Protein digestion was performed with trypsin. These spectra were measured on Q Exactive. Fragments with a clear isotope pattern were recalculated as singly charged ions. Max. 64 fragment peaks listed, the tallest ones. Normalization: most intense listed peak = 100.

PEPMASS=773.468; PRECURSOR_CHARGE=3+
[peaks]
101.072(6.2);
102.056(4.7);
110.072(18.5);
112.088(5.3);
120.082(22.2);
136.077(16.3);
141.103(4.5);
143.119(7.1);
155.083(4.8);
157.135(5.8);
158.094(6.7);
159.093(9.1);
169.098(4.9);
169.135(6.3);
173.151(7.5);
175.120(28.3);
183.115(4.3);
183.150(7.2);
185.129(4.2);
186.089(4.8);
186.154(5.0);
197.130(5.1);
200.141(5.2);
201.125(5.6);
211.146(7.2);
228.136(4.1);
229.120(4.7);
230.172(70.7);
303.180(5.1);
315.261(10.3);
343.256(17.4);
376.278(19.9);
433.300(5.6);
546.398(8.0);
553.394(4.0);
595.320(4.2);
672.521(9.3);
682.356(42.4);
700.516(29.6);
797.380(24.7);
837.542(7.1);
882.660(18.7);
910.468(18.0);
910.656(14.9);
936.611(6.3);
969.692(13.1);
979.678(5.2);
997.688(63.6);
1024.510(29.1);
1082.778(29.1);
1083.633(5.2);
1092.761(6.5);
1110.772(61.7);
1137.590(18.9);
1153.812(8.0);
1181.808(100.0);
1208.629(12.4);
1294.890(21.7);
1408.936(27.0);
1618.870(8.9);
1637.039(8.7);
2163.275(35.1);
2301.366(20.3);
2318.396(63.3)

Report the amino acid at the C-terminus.
The residue is arginine (R).

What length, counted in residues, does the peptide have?
17 residues long.

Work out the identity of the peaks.
* 112.088 = immonium R-NH3
* 120.082 = immonium F
* 157.135 = int. LA-CO
* 158.094 = y1-NH3
* 175.120 = y1
* 183.115 = int. LS-H2O
* 183.150 = int. PL-CO
* 185.129 = int. LA
* 200.141 = int. LN-CO
* 201.125 = int. LS
* 211.146 = int. PL
* 228.136 = int. LN
* 229.120 = int. LD
* 230.172 = tag ion
* 315.261 = a1
* 343.256 = b1
* 595.320 = y5
* 672.521 = a2
* 682.356 = y6
* 700.516 = b2
* 797.380 = y7
* 882.660 = a4
* 910.468 = y8
* 910.656 = b4
* 969.692 = a5
* 979.678 = b5-H2O
* 997.688 = b5
* 1024.510 = y9
* 1082.778 = a6
* 1092.761 = b6-H2O
* 1110.772 = b6
* 1137.590 = y10
* 1153.812 = a7
* 1181.808 = b7
* 1208.629 = y11
* 1294.890 = b8
* 1408.936 = b9
* 1618.870 = y15
* 1637.039 = b11
* 2318.396 = p

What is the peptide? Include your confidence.
[TMT6plex]-LK[TMT6plex]PLSLALNLDSAFTTR [very high]